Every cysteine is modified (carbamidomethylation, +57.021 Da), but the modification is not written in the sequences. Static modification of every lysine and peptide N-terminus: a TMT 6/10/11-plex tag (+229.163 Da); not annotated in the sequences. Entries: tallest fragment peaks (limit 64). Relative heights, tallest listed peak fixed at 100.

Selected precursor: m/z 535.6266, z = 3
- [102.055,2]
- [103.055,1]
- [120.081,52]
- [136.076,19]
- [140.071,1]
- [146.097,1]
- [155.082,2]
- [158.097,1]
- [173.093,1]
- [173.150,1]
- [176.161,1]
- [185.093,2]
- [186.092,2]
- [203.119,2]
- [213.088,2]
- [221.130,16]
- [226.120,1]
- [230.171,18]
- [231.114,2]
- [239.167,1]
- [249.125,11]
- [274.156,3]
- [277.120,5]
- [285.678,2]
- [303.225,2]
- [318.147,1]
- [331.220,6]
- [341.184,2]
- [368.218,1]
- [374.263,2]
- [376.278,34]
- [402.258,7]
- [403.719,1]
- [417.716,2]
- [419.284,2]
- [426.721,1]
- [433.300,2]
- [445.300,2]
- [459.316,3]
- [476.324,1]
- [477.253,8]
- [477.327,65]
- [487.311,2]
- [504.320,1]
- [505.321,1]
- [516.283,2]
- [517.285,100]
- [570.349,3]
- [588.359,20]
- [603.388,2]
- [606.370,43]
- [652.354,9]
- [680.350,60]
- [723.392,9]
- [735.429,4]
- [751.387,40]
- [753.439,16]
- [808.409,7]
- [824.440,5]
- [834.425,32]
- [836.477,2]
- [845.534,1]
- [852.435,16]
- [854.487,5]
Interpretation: TADYATFETK 0.99
Mods: only the fixed ones | Error: +5.0 ppm | Backbone bonds with an ion: 9 of 9 | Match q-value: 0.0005 | From protein: Basic membrane lipoprotein (Dhaf_2259, B8FSS9) | Protein's organism: Desulfitobacterium hafniense | Precursor neutral mass: 1603.858 Da | Residues whose order the peaks leave open: none
Fragment assignments: 102.055 [imm. E]; 120.081 [imm. F]; 136.076 [imm. Y]; 155.082 [internal AT-H2O]; 173.093 [internal AT]; 221.130 [internal TF-CO]; 230.171 [intact tag]; 231.114 [internal TF-H2O]; 239.167 [y2²⁺]; 249.125 [internal TF]; 277.120 [internal FE]; 303.225 [a1]; 331.220 [b1]; 368.218 [y4-H2O²⁺]; 374.263 [a2]; 376.278 [y1]; 402.258 [b2]; 459.316 [y2-H2O]; 477.327 [y2]; 517.285 [b3]; 588.359 [y3-H2O]; 606.370 [y3]; 652.354 [a4]; 680.350 [b4]; 723.392 [a5]; 735.429 [y4-H2O]; 751.387 [b5]; 753.439 [y4]; 824.440 [a6]; 834.425 [b6-H2O]; 836.477 [y5-H2O]; 852.435 [b6]; 854.487 [y5]

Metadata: Biological source: Desulfitobacterium hafniense DCB-2. Experimental condition: strain: DCB-2; material: cells; extract: OFF-Gel peptide fraction; fraction: 01. Peptides were generated by digestion with trypsin. Which instrument and fragmentation? Orbitrap Fusion Lumos and HCD.